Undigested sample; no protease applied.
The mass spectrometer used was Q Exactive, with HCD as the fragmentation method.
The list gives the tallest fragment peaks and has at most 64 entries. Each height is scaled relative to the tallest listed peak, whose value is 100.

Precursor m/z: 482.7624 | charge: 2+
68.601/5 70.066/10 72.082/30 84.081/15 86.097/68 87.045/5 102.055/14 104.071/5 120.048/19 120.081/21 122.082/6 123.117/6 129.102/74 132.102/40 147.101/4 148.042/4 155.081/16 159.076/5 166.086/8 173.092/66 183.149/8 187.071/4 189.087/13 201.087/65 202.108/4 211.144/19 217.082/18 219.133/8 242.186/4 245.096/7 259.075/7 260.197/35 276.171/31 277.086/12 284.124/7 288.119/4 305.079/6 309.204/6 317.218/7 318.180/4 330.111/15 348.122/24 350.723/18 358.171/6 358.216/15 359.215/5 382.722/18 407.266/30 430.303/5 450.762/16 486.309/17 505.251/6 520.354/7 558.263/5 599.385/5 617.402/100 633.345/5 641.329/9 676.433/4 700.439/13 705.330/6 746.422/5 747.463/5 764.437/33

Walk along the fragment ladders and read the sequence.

The precursor ion (m/z 482.7624, charge 2+) has a neutral mass of 963.510 Da.

The y series goes from the C-terminus, and its starting value is water plus a proton (19.018):
y1 132.102: +113.084 = L/I
y2 260.197: +128.095 = K
y3 407.266: +147.069 = F
y4 520.354: +113.088 = L/I
y5 617.402: +97.048 = P
y6 764.437: +147.035 = M(+15.99)
What remains between the final y ion and the whole peptide (MH+)? 200.08 = a gap that may be A + E, or C + P (this step gives no order)

With a proton (1.007) as the starting point, the b ladder from the N-terminus reads:
b2 201.087: +200.080 = a gap that may be A + E, or C + P (this step gives no order)
b3 348.122: +147.035 = M(+15.99)
b5 558.263: +210.141 = a gap that may be L/I + P (this step gives no order)
b6 705.330: +147.067 = F
From the final b ion to the whole peptide (MH+ minus water): 241.18 = a gap that may be K + L/I (this step gives no order)

Combined: {200.080}M(ox)PLFKL. These steps give only the mass of each gap. L = Leu or Ile.

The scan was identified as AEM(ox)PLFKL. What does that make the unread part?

200.080 = AE (calculated 200.080)
The whole peptide comes to 963.510 Da, against 963.510 measured.

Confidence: secure, 99%
Assigned peaks:
- imm(P), 70.066
- imm(K-NH3), 84.081
- imm(L/I), 86.097
- imm(E), 102.055
- imm(F), 120.081
- y_1, 132.102
- a_2, 173.092
- PL-CO internal, 183.149
- b_2, 201.087
- PL internal, 211.144
- y_2-H2O, 242.186
- M(ox)P internal, 245.096
- EM(ox)-H2O internal, 259.075
- y_2, 260.197
- FK internal, 276.171
- EM(ox) internal, 277.086
- b_3-CH4SO, 284.124
- y_5++, 309.204
- b_3-H2O, 330.111
- b_3, 348.122
- y_6-CH4SO++, 350.723
- PLF internal, 358.216
- y_6++, 382.722
- y_3, 407.266
- precursor-CH4SO++, 450.762
- PLFK internal, 486.309
- M(ox)PLF internal, 505.251
- y_4, 520.354
- b_5, 558.263
- y_5, 617.402
- b_6-CH4SO, 641.329
- y_6-CH4SO, 700.439
- b_6, 705.330
- y_6, 764.437